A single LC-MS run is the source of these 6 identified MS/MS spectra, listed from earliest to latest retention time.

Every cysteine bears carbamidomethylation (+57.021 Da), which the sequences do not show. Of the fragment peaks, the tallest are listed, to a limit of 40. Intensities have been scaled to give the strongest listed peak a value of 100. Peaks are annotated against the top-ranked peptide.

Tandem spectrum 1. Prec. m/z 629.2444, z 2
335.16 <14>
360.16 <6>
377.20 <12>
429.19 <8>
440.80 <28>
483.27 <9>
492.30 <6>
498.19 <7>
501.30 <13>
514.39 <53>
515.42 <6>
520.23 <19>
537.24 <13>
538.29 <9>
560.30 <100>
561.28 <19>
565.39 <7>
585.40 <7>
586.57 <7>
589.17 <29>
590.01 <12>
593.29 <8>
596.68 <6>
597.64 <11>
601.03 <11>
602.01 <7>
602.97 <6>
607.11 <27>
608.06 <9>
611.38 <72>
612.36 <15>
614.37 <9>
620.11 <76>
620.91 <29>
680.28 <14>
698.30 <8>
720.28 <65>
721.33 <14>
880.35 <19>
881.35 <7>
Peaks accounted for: 335.16 is y2 +CR, 560.30 is y4 +PQ, 720.28 is y5 +C, 880.35 is y6 +C, 440.80 is y6(2+), 514.39 is y7(2+) +F, 698.30 is b5, 360.16 is b3-H2O, 520.23 is b4-H2O, 680.28 is b5-H2O, 620.11 is precursor-H2O(2+), 561.28 is y4 M+1, 721.33 is y5 M+1, 881.35 is y6 M+1
Ranked matches:
#1 ETFCCPQCR	99%
PTMs: only the fixed ones
Cleavages seen: 5 of 8
Observed mass: 1256.474 Da

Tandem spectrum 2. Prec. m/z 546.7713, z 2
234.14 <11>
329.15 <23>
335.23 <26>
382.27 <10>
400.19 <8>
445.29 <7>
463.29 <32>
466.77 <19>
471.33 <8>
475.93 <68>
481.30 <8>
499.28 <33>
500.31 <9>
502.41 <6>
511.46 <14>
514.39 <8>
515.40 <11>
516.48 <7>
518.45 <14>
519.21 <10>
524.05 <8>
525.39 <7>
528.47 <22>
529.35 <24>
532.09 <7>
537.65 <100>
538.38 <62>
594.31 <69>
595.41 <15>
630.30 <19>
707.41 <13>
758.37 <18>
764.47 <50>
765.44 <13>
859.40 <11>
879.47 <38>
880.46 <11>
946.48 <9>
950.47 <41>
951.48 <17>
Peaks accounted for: 234.14 is y2 +SK, 335.23 is y3 +T, 463.29 is y4 +Q, 594.31 is y5 +M, 707.41 is y6 +L, 764.47 is y7 +G, 879.47 is y8 +N[Deamidated], 950.47 is y9 +A, 475.93 is y9(2+), 511.46 is y10(2+) +A, 329.15 is b4, 499.28 is b6 +GL, 630.30 is b7 +M, 758.37 is b8 +Q, 859.40 is b9 +T, 946.48 is b10 +S, 445.29 is y4-H2O, 466.77 is y9-H2O(2+), 502.41 is y10-H2O(2+), 481.30 is b6-H2O, 537.65 is precursor-H2O(2+), 500.31 is b6 M+1, 595.41 is y5 M+1, 765.44 is y7 M+1, 880.46 is y8 M+1, 951.48 is y9 M+1
Ranked matches:
#1 AAAN[Deamidated]GLMQTSK	99%
PTMs: deamidation on N4
Cleavages seen: 10 of 10
Observed mass: 1091.528 Da

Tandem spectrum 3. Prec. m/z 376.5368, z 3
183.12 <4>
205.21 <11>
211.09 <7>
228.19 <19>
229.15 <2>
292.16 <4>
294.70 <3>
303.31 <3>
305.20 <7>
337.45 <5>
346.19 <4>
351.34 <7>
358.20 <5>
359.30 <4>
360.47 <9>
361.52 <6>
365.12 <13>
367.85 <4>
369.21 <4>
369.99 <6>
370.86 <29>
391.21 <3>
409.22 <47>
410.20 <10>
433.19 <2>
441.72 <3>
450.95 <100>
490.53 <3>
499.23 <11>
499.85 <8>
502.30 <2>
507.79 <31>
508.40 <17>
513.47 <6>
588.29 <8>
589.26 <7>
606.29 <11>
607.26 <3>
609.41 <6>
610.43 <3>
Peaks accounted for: 409.22 is y3 +PHR, 205.21 is y3(2+), 609.41 is y5 +SL, 305.20 is y5(2+), 369.21 is y6(2+) +Q, 450.95 is y7(2+) +Y, 507.79 is y8(2+) +N, 228.19 is b2 +LN, 606.29 is b5 +YQS, 360.47 is b6(2+) or y6-H2O(2+), 499.23 is y8-NH3(2+) or y8-H2O(2+), 370.86 is precursor-H2O(3+), 410.20 is y3 M+1, 607.26 is b5 M+1, 610.43 is y5 M+1
Ranked matches:
#1 LNYQSLPHR	99%
PTMs: none
Cleavages seen: 6 of 8
Observed mass: 1126.589 Da

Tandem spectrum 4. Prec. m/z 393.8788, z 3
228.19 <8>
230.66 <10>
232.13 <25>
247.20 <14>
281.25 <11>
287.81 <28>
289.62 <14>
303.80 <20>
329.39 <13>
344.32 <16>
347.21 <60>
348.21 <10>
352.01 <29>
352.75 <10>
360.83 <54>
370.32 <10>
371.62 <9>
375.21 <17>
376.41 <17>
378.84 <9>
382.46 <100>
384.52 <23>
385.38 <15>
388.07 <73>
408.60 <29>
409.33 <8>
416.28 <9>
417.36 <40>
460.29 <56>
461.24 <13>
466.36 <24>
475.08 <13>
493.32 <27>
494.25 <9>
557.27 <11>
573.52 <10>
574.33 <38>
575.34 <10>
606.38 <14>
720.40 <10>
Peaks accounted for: 232.13 is y2 +GR, 347.21 is y3 +N[Deamidated], 460.29 is y4 +L, 230.66 is y4(2+), 574.33 is y5 +N, 287.81 is y5(2+), 344.32 is y6(2+) +I, 493.32 is b4, 247.20 is b4(2+), 606.38 is b5 +I, 303.80 is b5(2+), 720.40 is b6 +N, 360.83 is b6(2+), 417.36 is b7(2+) +L, 475.08 is b8(2+) +N[Deamidated], 388.07 is precursor-H2O(3+), 461.24 is y4 M+1, 494.25 is b4 M+1, 575.34 is y5 M+1
Ranked matches:
#1 QHVQINLN[Deamidated]GR	98%
PTMs: deamidation on N8
Cleavages seen: 5 of 9
Observed mass: 1178.615 Da

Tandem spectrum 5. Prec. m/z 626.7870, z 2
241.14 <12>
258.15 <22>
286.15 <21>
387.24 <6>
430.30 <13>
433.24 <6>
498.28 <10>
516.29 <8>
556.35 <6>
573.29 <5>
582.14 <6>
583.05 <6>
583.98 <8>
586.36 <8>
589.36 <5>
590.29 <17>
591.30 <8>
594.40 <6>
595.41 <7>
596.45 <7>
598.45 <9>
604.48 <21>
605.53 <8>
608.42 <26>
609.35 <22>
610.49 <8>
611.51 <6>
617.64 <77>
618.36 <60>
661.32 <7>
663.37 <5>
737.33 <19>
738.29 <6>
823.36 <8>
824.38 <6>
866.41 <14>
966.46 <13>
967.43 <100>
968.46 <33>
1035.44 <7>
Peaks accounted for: 430.30 is y4, 590.29 is y5 +C, 737.33 is y6 +F, 866.41 is y7 +E, 967.43 is y8 +T, 286.15 is b2 +WV, 387.24 is b3 +T, 516.29 is b4 +E, 663.37 is b5 +F, 823.36 is b6 +C, 1035.44 is b8 +PN[Deamidated], 573.29 is y5-NH3, 498.28 is b4-H2O, 258.15 is a2, 617.64 is precursor-H2O(2+), 591.30 is y5 M+1, 738.29 is y6 M+1, 968.46 is y8 M+1
Ranked matches:
#1 WVTEFCPN[Deamidated]AK	98%
PTMs: deamidation on N8
Cleavages seen: 6 of 9
Observed mass: 1251.559 Da

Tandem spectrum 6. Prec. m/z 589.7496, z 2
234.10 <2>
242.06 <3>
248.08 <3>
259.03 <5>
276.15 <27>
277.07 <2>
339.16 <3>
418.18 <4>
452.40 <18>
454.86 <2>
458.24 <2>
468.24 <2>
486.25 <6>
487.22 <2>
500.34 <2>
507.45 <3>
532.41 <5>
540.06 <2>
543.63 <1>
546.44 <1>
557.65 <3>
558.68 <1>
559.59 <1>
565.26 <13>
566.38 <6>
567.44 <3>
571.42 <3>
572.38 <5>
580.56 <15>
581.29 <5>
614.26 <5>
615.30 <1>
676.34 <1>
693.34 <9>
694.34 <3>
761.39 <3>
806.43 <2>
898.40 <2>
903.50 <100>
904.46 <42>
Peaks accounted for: 418.18 is y3 +HDF, 565.26 is y4 +F, 693.34 is y5 +Q, 806.43 is y6 +L, 903.50 is y7 +P, 452.40 is y7(2+), 532.41 is y8(2+) +C, 276.15 is b2 +DC, 486.25 is b4 +PL, 614.26 is b5 +Q, 761.39 is b6 +F, 898.40 is b7 +H, 468.24 is b4-H2O, 248.08 is a2, 580.56 is precursor-H2O(2+), 487.22 is b4 M+1, 566.38 is y4 M+1, 615.30 is b5 M+1, 694.34 is y5 M+1, 904.46 is y7 M+1
Ranked matches:
#1 DCPLQFHDF	99%
PTMs: only the fixed ones
Cleavages seen: 7 of 8
Observed mass: 1177.485 Da

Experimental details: Sample conditions: run type: standard; material: synthetic tryptic peptide pool. Fragment spectra were generated by CID and measured on Orbitrap Fusion ETD. Fragment tolerance: 0.5 m/z. Source: synthetic peptides.